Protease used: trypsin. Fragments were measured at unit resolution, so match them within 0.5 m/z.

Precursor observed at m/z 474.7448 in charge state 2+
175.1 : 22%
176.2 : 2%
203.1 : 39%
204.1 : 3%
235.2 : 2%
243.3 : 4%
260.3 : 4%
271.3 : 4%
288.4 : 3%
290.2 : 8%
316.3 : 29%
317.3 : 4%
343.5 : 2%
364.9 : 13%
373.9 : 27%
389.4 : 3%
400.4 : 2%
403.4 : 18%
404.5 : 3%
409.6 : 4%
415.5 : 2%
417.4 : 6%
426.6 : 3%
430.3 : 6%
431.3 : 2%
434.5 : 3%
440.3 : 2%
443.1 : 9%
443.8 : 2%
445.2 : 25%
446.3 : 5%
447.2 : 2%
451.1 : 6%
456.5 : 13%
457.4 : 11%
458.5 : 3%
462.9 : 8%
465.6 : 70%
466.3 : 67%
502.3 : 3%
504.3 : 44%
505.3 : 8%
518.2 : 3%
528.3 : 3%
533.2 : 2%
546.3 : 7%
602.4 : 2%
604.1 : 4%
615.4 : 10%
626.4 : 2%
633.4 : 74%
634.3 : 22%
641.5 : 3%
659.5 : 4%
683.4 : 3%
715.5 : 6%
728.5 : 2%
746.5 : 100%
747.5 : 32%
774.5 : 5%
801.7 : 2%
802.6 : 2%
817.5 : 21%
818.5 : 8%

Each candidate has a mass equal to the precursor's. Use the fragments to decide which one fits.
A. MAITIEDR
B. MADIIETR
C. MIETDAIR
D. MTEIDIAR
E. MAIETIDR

Best fit: E
Matching the b and y ions to the spectrum gives 13 for A, 10 for B, 6 for C, 4 for D and 15 for E.

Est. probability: 0.99
Assignments: {"175.1": "a(2) or y(1)", "203.1": "b(2)", "290.2": "y(2)", "316.3": "b(3)", "364.9": "y(6)-H2O++", "373.9": "y(6)++", "403.4": "y(3)", "404.5": "y(3) isotope", "445.2": "b(4)", "446.3": "b(4) isotope", "465.6": "precursor-H2O++", "504.3": "y(4)", "505.3": "y(4) isotope", "528.3": "b(5)-H2O", "546.3": "b(5)", "615.4": "y(5)-H2O", "633.4": "y(5)", "634.3": "y(5) isotope", "641.5": "b(6)-H2O", "659.5": "b(6)", "728.5": "y(6)-H2O", "746.5": "y(6)", "747.5": "y(6) isotope", "774.5": "b(7)", "817.5": "y(7)", "818.5": "y(7) isotope"}